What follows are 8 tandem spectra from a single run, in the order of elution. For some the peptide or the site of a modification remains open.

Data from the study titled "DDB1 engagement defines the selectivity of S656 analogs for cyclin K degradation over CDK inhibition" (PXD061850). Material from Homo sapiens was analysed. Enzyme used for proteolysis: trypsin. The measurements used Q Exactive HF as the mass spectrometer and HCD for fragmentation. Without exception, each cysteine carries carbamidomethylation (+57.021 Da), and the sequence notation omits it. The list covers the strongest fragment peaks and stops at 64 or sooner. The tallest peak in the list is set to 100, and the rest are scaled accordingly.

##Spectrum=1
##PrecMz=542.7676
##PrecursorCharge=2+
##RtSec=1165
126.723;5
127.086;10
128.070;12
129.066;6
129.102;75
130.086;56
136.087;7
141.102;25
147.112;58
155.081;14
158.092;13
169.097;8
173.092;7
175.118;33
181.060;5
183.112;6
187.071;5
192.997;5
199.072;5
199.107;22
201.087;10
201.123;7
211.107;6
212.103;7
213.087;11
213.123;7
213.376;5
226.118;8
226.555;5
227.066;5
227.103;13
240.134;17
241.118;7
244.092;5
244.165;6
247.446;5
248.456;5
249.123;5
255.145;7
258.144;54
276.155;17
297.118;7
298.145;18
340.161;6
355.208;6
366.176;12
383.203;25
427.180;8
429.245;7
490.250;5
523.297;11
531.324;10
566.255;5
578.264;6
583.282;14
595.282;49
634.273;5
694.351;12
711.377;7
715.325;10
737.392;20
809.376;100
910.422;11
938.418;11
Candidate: [Delta:H(2)C(2)]-AERPDVDEK, good, 85% / none of these, speculative, 15%
Precursor mass error: +0.9 ppm
Fragment annotation:
- b7, 809.38
- y1-H2O, 129.10
- y1, 147.11
- y1-NH3, 130.09
- y2-H2O, 258.14
- b5, 595.28
- b3, 383.20
- a2, 199.11
- b5²⁺, 298.15
- y2, 276.16
- b2, 227.10
- b3-NH3, 366.18
- b6, 694.35
- b8, 938.42
- int. PD, 213.09
- a8, 910.42
- int. PDVD, 427.18
- a3, 355.21
- y4, 490.25

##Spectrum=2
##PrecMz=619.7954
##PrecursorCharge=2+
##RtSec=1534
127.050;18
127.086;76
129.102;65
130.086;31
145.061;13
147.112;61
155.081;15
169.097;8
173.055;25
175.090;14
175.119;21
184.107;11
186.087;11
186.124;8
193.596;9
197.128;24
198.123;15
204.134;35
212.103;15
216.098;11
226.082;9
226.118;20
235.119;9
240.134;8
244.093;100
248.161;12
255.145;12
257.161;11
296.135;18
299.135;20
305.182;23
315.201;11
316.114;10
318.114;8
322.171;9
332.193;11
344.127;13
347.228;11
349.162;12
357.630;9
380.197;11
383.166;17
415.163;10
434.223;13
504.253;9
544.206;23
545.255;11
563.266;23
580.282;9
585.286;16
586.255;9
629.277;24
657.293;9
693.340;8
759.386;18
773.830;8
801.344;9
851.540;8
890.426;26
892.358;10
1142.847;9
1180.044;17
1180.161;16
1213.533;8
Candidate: [Delta:H(2)C(2)]-ANHPMDAEVTK, fair, 80% / none of these, speculative, 20%
Fragment annotation:
- y1-H2O, 129.10
- y1, 147.11
- y1-NH3, 130.09
- y8, 890.43
- b2, 212.10
- y2, 248.16
- b3, 349.16
- a2, 184.11
- y3, 347.23
- b8, 892.36

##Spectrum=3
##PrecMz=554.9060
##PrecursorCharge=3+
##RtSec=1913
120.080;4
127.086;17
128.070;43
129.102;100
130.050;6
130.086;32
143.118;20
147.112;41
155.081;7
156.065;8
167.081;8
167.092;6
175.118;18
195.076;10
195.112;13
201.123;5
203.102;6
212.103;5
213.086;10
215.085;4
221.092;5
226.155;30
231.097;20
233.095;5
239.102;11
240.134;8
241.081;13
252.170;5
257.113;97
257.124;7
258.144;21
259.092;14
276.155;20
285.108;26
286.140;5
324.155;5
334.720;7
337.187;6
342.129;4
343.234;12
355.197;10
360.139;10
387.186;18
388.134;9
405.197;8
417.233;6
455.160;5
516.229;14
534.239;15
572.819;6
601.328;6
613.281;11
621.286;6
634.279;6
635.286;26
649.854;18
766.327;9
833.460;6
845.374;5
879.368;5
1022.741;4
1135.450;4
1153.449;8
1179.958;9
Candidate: [Delta:H(2)C(2)]-EEPKEEEMTEEEK, good, 85% / none of these, speculative, 15%
Precursor mass error: -1.0 ppm
Fragment annotation:
- y1-H2O, 129.10
- a2, 257.11
- a1, 128.07
- y1, 147.11
- y1-NH3, 130.09
- int. PK, 226.16
- b2, 285.11
- y5, 635.29
- y2-H2O, 258.14
- int. TE, 231.10
- y2, 276.16
- y3-H2O, 387.19
- y4, 534.24
- y4-H2O, 516.23
- int. EE, 259.09
- int. EE-H2O, 241.08
- int. PKEEE, 613.28
- int. EPK, 355.20
- int. TE-H2O, 213.09
- int. TEE, 360.14
- int. EEE, 388.13
- y6, 766.33
- y9, 1153.45
- b1, 156.07
- y3, 405.20
- b5-H2O, 621.29
- int. EPK-H2O, 337.19
- y3²⁺, 203.10
- int. MT, 233.10
- b7-H2O, 879.37
- y9-H2O, 1135.45
- int. TEE-H2O, 342.13
- int. MT-H2O, 215.09

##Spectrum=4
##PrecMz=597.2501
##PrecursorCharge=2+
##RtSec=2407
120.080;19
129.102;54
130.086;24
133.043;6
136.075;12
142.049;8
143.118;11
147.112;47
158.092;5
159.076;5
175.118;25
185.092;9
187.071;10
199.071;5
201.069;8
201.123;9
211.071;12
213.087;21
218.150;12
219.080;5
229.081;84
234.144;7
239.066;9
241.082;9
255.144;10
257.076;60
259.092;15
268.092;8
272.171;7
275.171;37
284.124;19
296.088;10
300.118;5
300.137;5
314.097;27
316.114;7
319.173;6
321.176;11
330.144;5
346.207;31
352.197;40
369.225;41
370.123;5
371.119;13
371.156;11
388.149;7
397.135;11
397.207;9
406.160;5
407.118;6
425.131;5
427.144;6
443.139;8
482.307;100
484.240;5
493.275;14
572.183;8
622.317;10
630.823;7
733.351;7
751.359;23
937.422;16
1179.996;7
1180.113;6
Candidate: [Delta:H(2)C(2)]-DDGEEEFAGAK, fair, 80% / none of these, speculative, 20%
Fragment annotation:
- a2, 229.08
- b2, 257.08
- y1-H2O, 129.10
- y1, 147.11
- y3, 275.17
- y4, 346.21
- b3, 314.10
- y1-NH3, 130.09
- y7, 751.36
- imm F, 120.08
- y9, 937.42
- int. EE, 259.09
- y5, 493.28
- y2, 218.15
- b3-H2O, 296.09
- y6, 622.32
- int. GE, 187.07
- int. EE-H2O, 241.08
- b2-H2O, 239.07
- y2-NH3, 201.12
- b5, 572.18
- b4, 443.14
- b1, 142.05
- y7-H2O, 733.35
- int. GEE, 316.11
- int. EEF-H2O, 388.15
- b4-H2O, 425.13
- int. EEF, 406.16
- int. GE-CO, 159.08

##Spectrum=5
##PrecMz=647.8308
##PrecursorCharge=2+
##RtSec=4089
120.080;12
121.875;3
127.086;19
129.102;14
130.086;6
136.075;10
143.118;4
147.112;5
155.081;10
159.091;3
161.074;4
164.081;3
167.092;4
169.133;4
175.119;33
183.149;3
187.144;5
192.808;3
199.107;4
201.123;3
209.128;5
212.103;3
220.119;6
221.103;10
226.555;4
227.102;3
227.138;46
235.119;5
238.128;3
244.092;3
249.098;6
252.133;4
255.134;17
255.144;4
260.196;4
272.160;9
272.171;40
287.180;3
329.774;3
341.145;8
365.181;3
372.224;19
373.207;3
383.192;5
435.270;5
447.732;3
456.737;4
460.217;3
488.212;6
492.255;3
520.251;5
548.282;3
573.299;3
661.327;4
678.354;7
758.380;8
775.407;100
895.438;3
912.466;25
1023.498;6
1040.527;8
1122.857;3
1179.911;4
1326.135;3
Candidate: [Delta:H(2)C(2)]-DLQHPNEFIR, fair, 80% / none of these, speculative, 20%
Fragment annotation:
- y6, 775.41
- a2, 227.14
- y1, 175.12
- y7, 912.47
- b2, 255.13
- imm F, 120.08
- y8, 1040.53
- y6-NH3, 758.38
- int. PNE, 341.15
- y5, 678.35
- int. PNEF, 488.21
- y8-NH3, 1023.50
- y3, 435.27
- b3, 383.19
- int. HP, 235.12
- b4, 520.25
- y5-NH3, 661.33
- y7²⁺, 456.74
- int. NE, 244.09
- y7-H2O²⁺, 447.73
- int. PN, 212.10
- b3-H2O, 365.18
- y7-NH3, 895.44
- a4, 492.26

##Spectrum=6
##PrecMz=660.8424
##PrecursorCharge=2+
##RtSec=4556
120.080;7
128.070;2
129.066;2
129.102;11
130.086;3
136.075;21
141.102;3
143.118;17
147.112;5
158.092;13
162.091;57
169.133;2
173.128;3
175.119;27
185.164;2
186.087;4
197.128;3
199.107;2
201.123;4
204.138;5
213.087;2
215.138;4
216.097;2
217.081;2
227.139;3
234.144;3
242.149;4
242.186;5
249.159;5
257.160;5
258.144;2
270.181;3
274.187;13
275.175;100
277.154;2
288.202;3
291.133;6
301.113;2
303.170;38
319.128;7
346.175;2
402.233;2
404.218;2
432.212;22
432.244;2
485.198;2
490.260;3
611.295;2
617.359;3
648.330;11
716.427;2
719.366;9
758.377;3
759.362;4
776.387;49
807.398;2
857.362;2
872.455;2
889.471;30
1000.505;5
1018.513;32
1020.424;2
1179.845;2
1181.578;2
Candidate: [Delta:H(2)C(2)]-LYEIGAGTSEVR, good, 85% / none of these, speculative, 15%
Precursor mass error: -1.4 ppm
Fragment annotation:
- a2, 275.18
- y8, 776.39
- b2, 303.17
- y10, 1018.51
- y9, 889.47
- y1, 175.12
- b3, 432.21
- imm Y, 136.08
- y2, 274.19
- y1-NH3, 158.09
- y6, 648.33
- y7, 719.37
- y10-H2O, 1000.51
- y2-NH3, 257.16
- y8-NH3, 759.36
- int. GAG, 186.09
- int. IGA, 242.15
- y8-H2O, 758.38
- y4, 490.26
- int. SE, 217.08
- a3, 404.22
- int. GA, 129.07
- y11, 1181.58

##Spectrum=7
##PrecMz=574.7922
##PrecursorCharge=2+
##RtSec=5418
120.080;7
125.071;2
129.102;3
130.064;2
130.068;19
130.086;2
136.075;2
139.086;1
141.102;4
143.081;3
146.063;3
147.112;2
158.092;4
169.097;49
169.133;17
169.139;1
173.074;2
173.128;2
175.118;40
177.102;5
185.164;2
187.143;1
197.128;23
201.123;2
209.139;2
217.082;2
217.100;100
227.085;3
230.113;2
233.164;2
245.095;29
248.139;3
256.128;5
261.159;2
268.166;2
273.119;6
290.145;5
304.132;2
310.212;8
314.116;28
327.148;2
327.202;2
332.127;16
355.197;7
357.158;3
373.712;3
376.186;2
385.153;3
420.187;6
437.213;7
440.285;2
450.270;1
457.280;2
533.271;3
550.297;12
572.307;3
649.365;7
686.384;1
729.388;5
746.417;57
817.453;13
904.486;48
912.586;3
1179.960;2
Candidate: [Delta:H(2)C(2)]-SMSAPVIFDR, good, 85% / none of these, speculative, 15%
Precursor mass error: +0.2 ppm
Fragment annotation:
- a2, 217.10
- y6, 746.42
- int. AP, 169.10
- y8, 904.49
- y1, 175.12
- b2, 245.10
- b3-H2O, 314.12
- int. PV, 197.13
- int. PV-CO, 169.13
- b3, 332.13
- y7, 817.45
- y4, 550.30
- int. PVI, 310.21
- imm F, 120.08
- y5, 649.37
- int. SAPV, 355.20
- y3, 437.21
- y2-NH3, 273.12
- y3-NH3, 420.19
- y6-NH3, 729.39
- y2, 290.15
- int. SAP, 256.13
- y1-NH3, 158.09
- int. AP-CO, 141.10
- b2-H2O, 227.09
- b4-H2O, 385.15
- y6²⁺, 373.71
- int. PVIFD, 572.31
- y4-NH3, 533.27
- int. IF-CO, 233.16
- int. APV, 268.17
- int. PVIF, 457.28
- int. IFD, 376.19
- a3, 304.13
- int. IF, 261.16

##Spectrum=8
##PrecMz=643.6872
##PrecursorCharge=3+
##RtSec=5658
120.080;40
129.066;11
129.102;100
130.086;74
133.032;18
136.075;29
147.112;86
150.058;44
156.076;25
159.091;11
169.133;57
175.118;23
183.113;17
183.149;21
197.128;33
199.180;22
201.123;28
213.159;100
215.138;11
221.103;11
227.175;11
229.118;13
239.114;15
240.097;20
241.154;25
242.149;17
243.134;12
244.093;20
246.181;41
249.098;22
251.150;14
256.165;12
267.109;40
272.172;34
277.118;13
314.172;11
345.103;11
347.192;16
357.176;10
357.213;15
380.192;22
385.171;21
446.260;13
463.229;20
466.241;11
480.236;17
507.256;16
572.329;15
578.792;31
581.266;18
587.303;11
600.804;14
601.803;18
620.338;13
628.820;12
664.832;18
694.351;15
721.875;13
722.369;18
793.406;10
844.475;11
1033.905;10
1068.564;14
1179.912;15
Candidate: [Delta:H(2)C(2)]-TLEHLQLSHDQLLEVK, fair, 80% / none of these, speculative, 20%
Fragment annotation:
- a2, 213.16
- y1-H2O, 129.10
- y1, 147.11
- y1-NH3, 130.09
- y2, 246.18
- b2, 241.15
- int. LEH, 380.19
- b11²⁺, 664.83
- b4, 507.26
- y3-H2O, 357.21
- b10²⁺, 600.80
- y9, 1068.56
- b5, 620.34
- int. QLSH, 466.24
- y7, 844.48
- int. DQL, 357.18